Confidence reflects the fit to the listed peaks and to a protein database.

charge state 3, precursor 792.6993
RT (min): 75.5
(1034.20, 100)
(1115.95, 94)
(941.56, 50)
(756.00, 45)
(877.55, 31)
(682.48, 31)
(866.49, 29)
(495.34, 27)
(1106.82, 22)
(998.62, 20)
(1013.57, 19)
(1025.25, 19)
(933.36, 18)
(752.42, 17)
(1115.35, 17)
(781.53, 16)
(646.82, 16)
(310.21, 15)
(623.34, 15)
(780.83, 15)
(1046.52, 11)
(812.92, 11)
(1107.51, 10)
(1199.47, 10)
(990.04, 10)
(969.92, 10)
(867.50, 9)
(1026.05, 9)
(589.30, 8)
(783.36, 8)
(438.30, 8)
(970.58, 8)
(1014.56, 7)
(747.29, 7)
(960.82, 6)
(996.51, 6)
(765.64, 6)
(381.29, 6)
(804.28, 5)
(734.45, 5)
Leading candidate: SM(ox)ADKLAAEIMDAFNEQGGAYK
How sure: 98%
PTMs: oxidation on M2 | Precursor mass error: -0.5 ppm | Matched intensity: 82% | Bond coverage: 13 of 21 | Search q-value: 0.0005 | Protein: Small ribosomal subunit protein uS7 (rpsG, Q8A473) | Organism: Bacteroides thetaiotaomicron | Residues the ladder does not order: S1-E9
Peaks accounted for: 310.21 y2, 381.29 y3, 438.30 y4, 495.34 y5, 623.34 y6, 752.42 y7, 866.49 y8, 1013.57 y9, 1199.47 y11, 933.36 b9, 1046.52 b10, 589.30 b11^2, 646.82 b12^2, 682.48 b13^2, 756.00 b14^2, 812.92 b15^2, 877.55 b16^2, 941.56 b17^2, 998.62 b19^2, 1034.20 b20^2, 1115.95 b21^2, 734.45 y7-18, 996.51 y9-17, 960.82 b18-18^2, 1025.25 b20-18^2, 867.50 y8 13C, 1014.56 y9 13C

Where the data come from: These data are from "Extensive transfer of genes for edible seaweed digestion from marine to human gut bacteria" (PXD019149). The sample originates from Bacteroides thetaiotaomicron. Cells harvested in mid-exponential phase; soluble proteome by sonication, then SDS-PAGE with 10 gel slices and trypsin digestion; nano-UPLC C18 reversed-phase on LTQ-Orbitrap. The sample: strain: 3731. Protease used: trypsin. Precursors were fragmented using CID; instrument: LTQ Orbitrap Classic. Fragments were measured at unit resolution, so match them within 0.5 m/z.